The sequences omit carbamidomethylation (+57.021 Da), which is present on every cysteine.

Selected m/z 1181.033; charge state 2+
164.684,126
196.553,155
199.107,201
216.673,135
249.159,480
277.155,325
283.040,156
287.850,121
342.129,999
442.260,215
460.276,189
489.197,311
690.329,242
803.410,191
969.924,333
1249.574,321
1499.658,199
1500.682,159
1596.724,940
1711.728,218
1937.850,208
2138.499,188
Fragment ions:
460.276: y4
690.329: y6 +DD
803.410: y7 +I
1249.574: y11
1499.658: y13 +SY
1596.724: y14 +P
1711.728: y15 +D
1937.850: y17 +PE
277.155: b2 +YL
442.260: y4-H2O
249.159: a2
342.129: int. PED
489.197: int. FPED
Candidates, best first: {"YLFPEDPSYSNNMIDDEALK": 0.90}
Molecular formula: C105H153N23O37S
Calculated monoisotopic mass: 2360.0518 Da
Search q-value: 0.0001

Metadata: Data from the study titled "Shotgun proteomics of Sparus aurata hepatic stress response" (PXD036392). This one is from Sparus aurata. Experimental condition: material: liver; trial: net handling; time: 45 days. Enzymatic digestion was performed using trypsin. Data acquired on Q Exactive.